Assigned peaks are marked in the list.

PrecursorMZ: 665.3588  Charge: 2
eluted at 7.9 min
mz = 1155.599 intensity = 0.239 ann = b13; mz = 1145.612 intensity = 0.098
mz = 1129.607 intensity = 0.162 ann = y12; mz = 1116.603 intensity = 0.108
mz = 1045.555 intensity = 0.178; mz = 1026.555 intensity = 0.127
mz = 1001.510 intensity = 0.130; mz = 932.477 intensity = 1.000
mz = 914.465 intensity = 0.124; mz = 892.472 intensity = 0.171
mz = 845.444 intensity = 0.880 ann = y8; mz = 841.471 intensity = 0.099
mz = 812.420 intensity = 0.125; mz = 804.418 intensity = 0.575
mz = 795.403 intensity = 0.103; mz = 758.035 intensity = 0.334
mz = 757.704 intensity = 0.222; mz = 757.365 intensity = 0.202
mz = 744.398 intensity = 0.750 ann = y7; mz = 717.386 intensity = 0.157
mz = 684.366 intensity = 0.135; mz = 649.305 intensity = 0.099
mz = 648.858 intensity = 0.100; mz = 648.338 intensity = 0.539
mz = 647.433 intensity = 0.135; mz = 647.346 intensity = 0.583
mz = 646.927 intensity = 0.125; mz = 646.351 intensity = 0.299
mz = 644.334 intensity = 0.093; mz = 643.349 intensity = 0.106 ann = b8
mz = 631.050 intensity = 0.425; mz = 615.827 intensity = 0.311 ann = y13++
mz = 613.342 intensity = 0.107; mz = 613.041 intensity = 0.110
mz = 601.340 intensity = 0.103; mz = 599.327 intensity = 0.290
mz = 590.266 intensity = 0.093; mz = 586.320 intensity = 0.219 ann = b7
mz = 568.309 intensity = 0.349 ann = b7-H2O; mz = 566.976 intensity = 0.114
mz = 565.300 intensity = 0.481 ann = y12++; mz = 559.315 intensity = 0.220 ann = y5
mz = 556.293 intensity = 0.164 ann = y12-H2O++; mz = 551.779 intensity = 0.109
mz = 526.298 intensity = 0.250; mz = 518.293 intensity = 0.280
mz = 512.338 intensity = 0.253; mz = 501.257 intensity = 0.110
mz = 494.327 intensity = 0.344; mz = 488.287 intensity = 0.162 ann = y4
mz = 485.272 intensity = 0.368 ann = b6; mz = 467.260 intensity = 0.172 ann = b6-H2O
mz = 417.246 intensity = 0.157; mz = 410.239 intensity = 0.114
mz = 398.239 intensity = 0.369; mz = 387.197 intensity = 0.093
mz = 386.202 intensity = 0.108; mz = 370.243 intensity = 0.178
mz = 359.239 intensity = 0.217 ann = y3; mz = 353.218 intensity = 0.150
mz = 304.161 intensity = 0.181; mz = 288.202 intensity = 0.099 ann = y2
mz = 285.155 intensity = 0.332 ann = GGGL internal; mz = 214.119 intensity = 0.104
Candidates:
#1 VTGGGLTGQAEAIR, almost certain
PTMs: none; Calculated monoisotopic mass: 1328.7048 Da; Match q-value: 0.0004; Order not fixed by the main ion series: G3-L6

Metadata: The proteins underwent trypsin digestion. Fragment spectra were generated by CID and measured on LTQ Orbitrap Velos.